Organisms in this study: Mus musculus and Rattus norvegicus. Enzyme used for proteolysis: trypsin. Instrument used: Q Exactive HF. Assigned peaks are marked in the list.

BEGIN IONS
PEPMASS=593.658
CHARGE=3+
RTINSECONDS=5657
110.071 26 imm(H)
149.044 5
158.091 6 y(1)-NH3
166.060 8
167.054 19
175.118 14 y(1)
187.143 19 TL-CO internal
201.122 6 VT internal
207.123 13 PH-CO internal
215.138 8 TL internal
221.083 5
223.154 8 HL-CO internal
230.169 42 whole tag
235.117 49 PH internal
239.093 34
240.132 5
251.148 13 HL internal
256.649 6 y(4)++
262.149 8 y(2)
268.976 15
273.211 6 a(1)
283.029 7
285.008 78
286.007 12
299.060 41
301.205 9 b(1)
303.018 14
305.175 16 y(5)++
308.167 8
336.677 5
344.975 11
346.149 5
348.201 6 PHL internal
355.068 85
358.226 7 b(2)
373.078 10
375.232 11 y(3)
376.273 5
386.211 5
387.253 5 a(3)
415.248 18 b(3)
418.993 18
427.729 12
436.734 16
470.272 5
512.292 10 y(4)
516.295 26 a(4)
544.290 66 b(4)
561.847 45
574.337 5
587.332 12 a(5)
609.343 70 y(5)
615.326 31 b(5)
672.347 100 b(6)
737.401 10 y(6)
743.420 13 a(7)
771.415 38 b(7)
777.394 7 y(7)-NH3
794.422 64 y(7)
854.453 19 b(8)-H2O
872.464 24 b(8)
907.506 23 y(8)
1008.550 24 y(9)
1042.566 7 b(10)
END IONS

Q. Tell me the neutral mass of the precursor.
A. The calculation (m/z − 1.00728) × 3 returns 1777.952 Da.

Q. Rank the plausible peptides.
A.
- [TMT6plex]-AGGEAGVTLGQPHLSR, 99%

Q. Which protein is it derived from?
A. Eukaryotic translation initiation factor 2 subunit 3, Y-linked (Eif2s3y, Q9Z0N2, Mus musculus), residues 2 to 17; it is shared, with other genes numbering 3.